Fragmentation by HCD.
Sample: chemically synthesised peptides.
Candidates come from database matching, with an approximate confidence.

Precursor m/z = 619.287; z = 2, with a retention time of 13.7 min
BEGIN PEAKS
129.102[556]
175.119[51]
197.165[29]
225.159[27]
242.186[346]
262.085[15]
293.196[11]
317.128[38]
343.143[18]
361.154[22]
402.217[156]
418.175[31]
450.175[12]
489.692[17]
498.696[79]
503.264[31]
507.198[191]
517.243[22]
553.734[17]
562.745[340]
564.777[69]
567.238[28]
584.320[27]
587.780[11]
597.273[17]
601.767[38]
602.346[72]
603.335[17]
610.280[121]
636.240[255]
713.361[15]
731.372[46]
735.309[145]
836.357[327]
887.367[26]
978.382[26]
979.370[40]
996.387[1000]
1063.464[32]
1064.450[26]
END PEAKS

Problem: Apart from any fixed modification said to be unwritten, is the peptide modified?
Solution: Yes, namely carbamidomethylation on C3 and carbamidomethylation on C8.

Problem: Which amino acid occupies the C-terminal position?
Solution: R, arginine.

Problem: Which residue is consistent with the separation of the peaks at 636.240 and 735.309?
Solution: The gap amounts to 99.069; the matching residue is valine (V) at residue mass 99.068.

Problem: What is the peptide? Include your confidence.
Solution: LKC[Carbamidomethyl]TVEGC[Carbamidomethyl]DR
Estimated probability: 99%

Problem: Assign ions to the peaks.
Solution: y_1 (175.119), b_2-NH3 (225.159), b_2 (242.186), int(C[Carbamidomethyl]T) (262.085), int(C[Carbamidomethyl]TV-H2O) (343.143), int(C[Carbamidomethyl]TV) (361.154), b_3 (402.217), y_3 (450.175), y_8-H2O 2+ (489.692), y_8 2+ (498.696), b_4 (503.264), y_4 (507.198), y_9-H2O 2+ (553.734), y_9 2+ (562.745), b_5-H2O (584.320), precursor-H2O 2+ (610.280), y_5 (636.240), b_6-H2O (713.361), b_6 (731.372), y_6 (735.309), y_7 (836.357), y_8-H2O (978.382), y_8-NH3 (979.370), y_8 (996.387)

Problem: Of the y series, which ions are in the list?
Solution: y1, y3, y4, y5, y6, y7, y8 and y9.

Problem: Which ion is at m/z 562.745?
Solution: The signal at m/z 562.745 is annotated y_9 2+: the last 9 residues (KCTVEGCDR), charge 2+.